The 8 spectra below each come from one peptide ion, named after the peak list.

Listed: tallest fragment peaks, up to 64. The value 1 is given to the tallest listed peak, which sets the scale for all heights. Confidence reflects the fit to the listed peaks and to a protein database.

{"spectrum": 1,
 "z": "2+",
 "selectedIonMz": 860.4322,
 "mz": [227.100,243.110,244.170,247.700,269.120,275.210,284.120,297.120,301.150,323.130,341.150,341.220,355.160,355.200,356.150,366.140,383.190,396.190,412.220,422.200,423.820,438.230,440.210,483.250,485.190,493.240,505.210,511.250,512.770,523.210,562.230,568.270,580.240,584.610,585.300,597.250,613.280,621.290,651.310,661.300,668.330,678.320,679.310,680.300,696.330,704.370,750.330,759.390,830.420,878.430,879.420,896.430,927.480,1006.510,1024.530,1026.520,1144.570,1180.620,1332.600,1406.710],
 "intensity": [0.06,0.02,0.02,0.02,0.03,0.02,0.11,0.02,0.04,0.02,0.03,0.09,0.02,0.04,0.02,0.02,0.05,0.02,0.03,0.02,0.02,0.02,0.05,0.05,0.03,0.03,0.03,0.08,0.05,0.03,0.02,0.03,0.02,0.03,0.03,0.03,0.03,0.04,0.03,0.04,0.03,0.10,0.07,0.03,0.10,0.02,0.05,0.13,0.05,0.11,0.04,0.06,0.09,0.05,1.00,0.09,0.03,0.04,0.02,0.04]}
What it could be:
1. GQAGPEGVPPAPEEEKK	0.85
2. other	0.15
Precursor mass error: +1.3 ppm; Protein match: Hypoxia up-regulated protein 1 (Hyou1, Q63617); Order taken from the database: G1-G4, P5-E6, G7-V8, P12-E15
Ions assigned:
275.210 → y2
759.390 → y6
830.420 → y7
927.480 → y8
1024.530 → y9
512.770 → y9^2
1180.620 → y11
1406.710 → y13
696.330 → b8
1006.510 → y9-H2O
297.120 → b4-NH3
523.210 → b6-NH3
580.240 → b7-NH3
678.320 → b8-H2O
679.310 → b8-NH3
355.160 → int AGPE
383.190 → int PEGV
485.190 → int PEEE
613.280 → int PEEEK
621.290 → int PPAPEE

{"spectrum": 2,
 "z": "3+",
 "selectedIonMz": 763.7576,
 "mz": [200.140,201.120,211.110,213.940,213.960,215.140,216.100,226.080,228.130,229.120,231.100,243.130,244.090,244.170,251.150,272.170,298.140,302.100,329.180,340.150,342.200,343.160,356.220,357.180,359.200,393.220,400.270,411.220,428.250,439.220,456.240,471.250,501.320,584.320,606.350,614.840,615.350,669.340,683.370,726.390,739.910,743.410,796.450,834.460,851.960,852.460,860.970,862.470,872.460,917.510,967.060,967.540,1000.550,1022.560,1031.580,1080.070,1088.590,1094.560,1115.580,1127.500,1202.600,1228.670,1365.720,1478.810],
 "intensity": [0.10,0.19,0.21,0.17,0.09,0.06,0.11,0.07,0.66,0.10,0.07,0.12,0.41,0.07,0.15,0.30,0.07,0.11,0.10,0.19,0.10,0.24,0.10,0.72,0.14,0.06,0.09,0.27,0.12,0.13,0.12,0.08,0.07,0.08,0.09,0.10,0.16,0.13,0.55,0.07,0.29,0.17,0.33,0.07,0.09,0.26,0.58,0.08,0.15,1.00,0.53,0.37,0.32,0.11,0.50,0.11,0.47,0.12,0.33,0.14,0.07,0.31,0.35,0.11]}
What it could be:
1. INEVLELLHLDKEQNTKPR	0.99
Precursor mass error: +0.9 ppm; Order taken from the database: P18-R19
Ions assigned:
272.170 → y2
400.270 → y3
501.320 → y4
615.350 → y5
743.410 → y6
872.460 → y7
1000.550 → y8
1115.580 → y9
1228.670 → y10
614.840 → y10^2
1365.720 → y11
683.370 → y11^2
1478.810 → y12
739.910 → y12^2
796.450 → y13^2
860.970 → y14^2
917.510 → y15^2
967.060 → y16^2
1031.580 → y17^2
1088.590 → y18^2
228.130 → b2
357.180 → b3
456.240 → b4
726.390 → y6-NH3
851.960 → y14-H2O^2
852.460 → y14-NH3^2
1022.560 → y17-H2O^2
1080.070 → y18-NH3^2
211.110 → b2-NH3
340.150 → b3-NH3
439.220 → b4-NH3
200.140 → a2
329.180 → a3
428.250 → a4
216.100 → int NT
229.120 → int EV
251.150 → int LH
342.200 → int EVL
343.160 → int NEV
356.220 → int LEL

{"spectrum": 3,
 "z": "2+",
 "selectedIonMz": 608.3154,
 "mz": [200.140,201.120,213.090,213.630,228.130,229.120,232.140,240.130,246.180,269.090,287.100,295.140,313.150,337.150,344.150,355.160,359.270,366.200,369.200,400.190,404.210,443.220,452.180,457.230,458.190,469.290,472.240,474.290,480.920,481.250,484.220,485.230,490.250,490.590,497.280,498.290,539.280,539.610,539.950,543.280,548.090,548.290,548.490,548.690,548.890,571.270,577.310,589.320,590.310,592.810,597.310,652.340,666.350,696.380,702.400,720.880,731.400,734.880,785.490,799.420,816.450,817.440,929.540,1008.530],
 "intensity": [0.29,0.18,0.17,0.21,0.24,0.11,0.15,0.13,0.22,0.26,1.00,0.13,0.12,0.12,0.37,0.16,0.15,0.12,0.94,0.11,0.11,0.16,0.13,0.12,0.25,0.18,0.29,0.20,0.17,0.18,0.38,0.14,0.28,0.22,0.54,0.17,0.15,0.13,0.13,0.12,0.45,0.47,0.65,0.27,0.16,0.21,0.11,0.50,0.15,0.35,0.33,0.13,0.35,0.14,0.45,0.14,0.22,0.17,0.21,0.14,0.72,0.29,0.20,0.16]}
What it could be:
1. DGNINIDDLVK	0.99
Precursor mass error: +1.6 ppm; Protein match: Mitochondrial proton/calcium exchanger protein (Letm1, Q5XIN6); Order taken from the database: D1-N3, V10-K11
Ions assigned:
246.180 → y2
359.270 → y3
474.290 → y4
589.320 → y5
702.400 → y6
816.450 → y7
929.540 → y8
287.100 → b3
400.190 → b4
799.420 → y7-NH3
269.090 → b3-H2O
457.230 → int IDDL
458.190 → int NIDD

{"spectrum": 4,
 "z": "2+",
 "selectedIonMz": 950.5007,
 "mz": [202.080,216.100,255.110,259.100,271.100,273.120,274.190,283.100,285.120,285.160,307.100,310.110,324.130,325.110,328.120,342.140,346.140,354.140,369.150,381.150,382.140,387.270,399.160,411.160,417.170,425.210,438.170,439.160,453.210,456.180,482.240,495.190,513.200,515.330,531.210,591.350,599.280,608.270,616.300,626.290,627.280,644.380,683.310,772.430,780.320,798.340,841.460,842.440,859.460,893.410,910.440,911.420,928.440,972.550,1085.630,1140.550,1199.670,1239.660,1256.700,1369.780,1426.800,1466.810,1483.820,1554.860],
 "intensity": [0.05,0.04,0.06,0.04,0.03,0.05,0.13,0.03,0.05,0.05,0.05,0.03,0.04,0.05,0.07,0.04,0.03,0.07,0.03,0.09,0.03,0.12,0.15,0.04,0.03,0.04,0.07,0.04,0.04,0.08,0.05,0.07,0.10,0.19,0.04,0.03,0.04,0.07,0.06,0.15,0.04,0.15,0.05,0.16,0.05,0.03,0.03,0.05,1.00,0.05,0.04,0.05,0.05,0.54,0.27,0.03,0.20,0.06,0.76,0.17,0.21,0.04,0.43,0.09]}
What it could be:
1. GSGGSAGGLGNLISQEQLVR	0.99
Precursor mass error: +3.1 ppm; Protein match: Glycerol-3-phosphate acyltransferase 1, mitochondrial (Gpam, P97564); Order taken from the database: G1-G3, V19-R20
Ions assigned:
274.190 → y2
387.270 → y3
515.330 → y4
644.380 → y5
772.430 → y6
859.460 → y7
972.550 → y8
1085.630 → y9
1199.670 → y10
1256.700 → y11
1369.780 → y12
1426.800 → y13
1483.820 → y14
1554.860 → y15
202.080 → b3
259.100 → b4
346.140 → b5
417.170 → b6
531.210 → b8
928.440 → b12
841.460 → y7-H2O
842.440 → y7-NH3
1239.660 → y11-NH3
1466.810 → y14-NH3
328.120 → b5-H2O
399.160 → b6-H2O
456.180 → b7-H2O
513.200 → b8-H2O
626.290 → b9-H2O
683.310 → b10-H2O
798.340 → b11-NH3
910.440 → b12-H2O
911.420 → b12-NH3
273.120 → int GGSA

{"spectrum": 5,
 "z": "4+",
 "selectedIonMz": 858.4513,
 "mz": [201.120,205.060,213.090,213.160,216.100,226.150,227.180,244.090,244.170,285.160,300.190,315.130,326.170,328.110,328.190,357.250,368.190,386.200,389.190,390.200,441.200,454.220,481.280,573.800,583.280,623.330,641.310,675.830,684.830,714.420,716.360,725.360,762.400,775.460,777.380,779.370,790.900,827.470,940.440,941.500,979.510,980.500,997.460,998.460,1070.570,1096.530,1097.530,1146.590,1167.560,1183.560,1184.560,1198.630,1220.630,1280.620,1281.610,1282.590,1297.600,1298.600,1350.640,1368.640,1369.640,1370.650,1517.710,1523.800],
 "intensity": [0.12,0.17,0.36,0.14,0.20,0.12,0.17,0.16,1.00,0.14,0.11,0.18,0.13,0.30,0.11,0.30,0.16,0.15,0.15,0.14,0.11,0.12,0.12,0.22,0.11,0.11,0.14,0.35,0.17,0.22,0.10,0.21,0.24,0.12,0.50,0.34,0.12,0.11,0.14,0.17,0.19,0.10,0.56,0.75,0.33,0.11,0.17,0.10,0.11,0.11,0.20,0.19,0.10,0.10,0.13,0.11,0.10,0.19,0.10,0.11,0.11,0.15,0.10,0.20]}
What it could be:
1. GM(ox)PLLHSVQSSGASVLIVDPDLQENLEEVLPK	0.90
Precursor mass error: +1.7 ppm; Protein match: Long-chain fatty acid transport protein 5 (Slc27a5, Q9ES38); Order taken from the database: G1-Q9, S10-A13, V15-L16, I17-D19, P20-L22, E24-V29, P31-K32
Ions assigned:
244.170 → y2
357.250 → y3
1070.570 → y9
1198.630 → y10
1523.800 → y13
762.400 → y13^2
979.510 → b9
1281.610 → b13
641.310 → b13^2
1368.640 → b14
684.830 → b14^2
790.900 → b16^2
1146.590 → b12-CH4SO
1350.640 → b14-H2O
675.830 → b14-H2O^2
725.360 → b15-H2O^2
300.190 → int SVL
326.170 → int PDL
441.200 → int DPDL
1369.640 → b14 M+1
1370.650 → b14 M+2

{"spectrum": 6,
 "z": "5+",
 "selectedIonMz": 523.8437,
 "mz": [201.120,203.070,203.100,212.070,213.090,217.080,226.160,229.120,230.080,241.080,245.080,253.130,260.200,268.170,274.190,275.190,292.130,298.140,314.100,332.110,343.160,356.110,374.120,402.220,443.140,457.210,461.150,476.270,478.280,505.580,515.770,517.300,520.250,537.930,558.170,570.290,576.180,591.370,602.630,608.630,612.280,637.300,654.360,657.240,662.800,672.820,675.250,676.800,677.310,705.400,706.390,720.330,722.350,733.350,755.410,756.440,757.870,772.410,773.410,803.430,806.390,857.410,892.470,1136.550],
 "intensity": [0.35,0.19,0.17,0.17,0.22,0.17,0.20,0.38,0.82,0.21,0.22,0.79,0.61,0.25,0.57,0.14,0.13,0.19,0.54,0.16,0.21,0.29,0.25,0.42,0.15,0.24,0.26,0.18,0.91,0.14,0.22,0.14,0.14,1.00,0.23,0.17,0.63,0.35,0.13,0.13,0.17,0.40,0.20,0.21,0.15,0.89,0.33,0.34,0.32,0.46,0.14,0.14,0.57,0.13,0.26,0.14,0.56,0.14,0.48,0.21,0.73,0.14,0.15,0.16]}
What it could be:
1. DSEEDVVETPAVAHDEHTHQEIK	0.99
Precursor mass error: +1.5 ppm; Protein match: Dihydrolipoamide acetyltransferase component of pyruvate dehydrogenase complex (Dbt, F7EMY8); Order taken from the database: D1-S2, V7-T9, D15-E16, Q20-E21, I22-K23
Ions assigned:
260.200 → y2
517.300 → y4
654.360 → y5
755.410 → y6
892.470 → y7
1136.550 → y9
637.300 → y10^2
672.820 → y11^2
722.350 → y12^2
757.870 → y13^2
505.580 → y13^3
806.390 → y14^2
537.930 → y14^3
203.070 → b2
332.110 → b3
461.150 → b4
576.180 → b5
675.250 → b6
314.100 → b3-H2O
443.140 → b4-H2O
558.170 → b5-H2O
657.240 → b6-H2O
520.250 → precursor-H2O^5
229.120 → int VE
245.080 → int ED
356.110 → int EED-H2O
374.120 → int EED

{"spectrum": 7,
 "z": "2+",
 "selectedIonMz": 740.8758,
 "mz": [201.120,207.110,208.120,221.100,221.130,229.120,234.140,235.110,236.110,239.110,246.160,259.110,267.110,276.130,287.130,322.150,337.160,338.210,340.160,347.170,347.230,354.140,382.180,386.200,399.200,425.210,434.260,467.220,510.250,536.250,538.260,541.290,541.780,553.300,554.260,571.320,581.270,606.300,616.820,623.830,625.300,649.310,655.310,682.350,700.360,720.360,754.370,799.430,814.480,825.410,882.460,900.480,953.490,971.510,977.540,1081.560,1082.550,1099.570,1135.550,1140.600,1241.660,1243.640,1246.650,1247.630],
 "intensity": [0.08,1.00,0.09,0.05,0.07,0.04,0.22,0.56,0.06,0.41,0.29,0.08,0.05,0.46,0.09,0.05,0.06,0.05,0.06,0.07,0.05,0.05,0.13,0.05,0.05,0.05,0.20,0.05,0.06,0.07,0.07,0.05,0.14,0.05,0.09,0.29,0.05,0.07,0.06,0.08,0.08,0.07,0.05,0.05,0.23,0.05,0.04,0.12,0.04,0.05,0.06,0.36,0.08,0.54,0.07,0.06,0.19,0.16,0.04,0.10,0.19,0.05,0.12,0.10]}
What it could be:
1. SFFQATVEHSLSK	0.99
Precursor mass error: +0.8 ppm; Protein match: Epiplakin 1 (Eppk1, A0A8I6AHY5); Order taken from the database: S1-F2, S12-K13
Ions assigned:
347.230 → y3
434.260 → y4
571.320 → y5
700.360 → y6
799.430 → y7
900.480 → y8
971.510 → y9
1099.570 → y10
1246.650 → y11
623.830 → y11^2
235.110 → b2
382.180 → b3
581.270 → b5
1247.630 → b11
553.300 → y5-H2O
682.350 → y6-H2O
882.460 → y8-H2O
953.490 → y9-H2O
1081.560 → y10-H2O
1082.550 → y10-NH3
541.290 → y10-H2O^2
541.780 → y10-NH3^2
207.110 → a2
229.120 → int VE
267.110 → int EH
347.170 → int FQA
354.140 → int EHS

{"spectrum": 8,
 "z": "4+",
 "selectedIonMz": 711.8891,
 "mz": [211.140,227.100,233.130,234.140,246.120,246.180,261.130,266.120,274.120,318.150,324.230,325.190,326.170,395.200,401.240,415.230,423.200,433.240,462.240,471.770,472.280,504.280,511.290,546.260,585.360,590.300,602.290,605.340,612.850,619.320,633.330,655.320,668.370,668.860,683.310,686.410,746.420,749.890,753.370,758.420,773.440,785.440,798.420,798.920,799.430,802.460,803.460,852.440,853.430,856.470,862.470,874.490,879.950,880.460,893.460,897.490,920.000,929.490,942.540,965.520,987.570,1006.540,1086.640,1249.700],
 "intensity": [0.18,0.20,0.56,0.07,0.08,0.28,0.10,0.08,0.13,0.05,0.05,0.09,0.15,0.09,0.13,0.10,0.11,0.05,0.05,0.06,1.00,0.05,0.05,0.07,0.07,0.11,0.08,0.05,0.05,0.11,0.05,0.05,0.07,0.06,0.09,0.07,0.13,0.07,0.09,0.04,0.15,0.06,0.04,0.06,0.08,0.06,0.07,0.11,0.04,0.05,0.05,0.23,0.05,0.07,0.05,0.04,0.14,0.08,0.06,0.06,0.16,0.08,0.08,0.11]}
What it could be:
1. M(ox)IGLDHPLIPVQHQYVITSTIPEVK	0.99
Precursor mass error: +0.6 ppm; Protein match: Dimethylglycine dehydrogenase, mitochondrial (Dmgdh, A0A0G2K9Y2); Order taken from the database: M1-I2, L4-D5, P7-L8, P10-Q14, P22-E23, V24-K25
Ions assigned:
246.180 → y2
472.280 → y4
585.360 → y5
686.410 → y6
773.440 → y7
874.490 → y8
987.570 → y9
1086.640 → y10
1249.700 → y11
920.000 → y16^2
261.130 → b2
318.150 → b3
546.260 → b5
683.310 → b6
893.460 → b8
1006.540 → b9
798.420 → b14^2
879.950 → b15^2
929.490 → b16^2
856.470 → y8-H2O
862.470 → y15-H2O^2
619.320 → b6-CH4SO
942.540 → b9-CH4SO
233.130 → a2
655.320 → a6
324.230 → int PLI
326.170 → int PEV
401.240 → int VITS
423.200 → int GLDH
504.280 → int QYVI
590.300 → int PVQHQ
753.370 → int PVQHQY
798.920 → b14^2 M+1

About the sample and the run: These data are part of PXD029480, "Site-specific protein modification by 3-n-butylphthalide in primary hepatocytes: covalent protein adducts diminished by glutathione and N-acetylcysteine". Sample: Rattus norvegicus. The study compares the hepatotoxicity of 3-n-butylphthalide and its major metabolites in primary human and rat hepatocytes, and maps covalent protein adducts formed by the reactive metabolite 3-OH-NBP. It also tests whether glutathione or N-acetylcysteine reduces these adducts. The single deposited run appears to be a control sample from rat hepatocytes. Digested with trypsin. MS used: Q Exactive HF-X.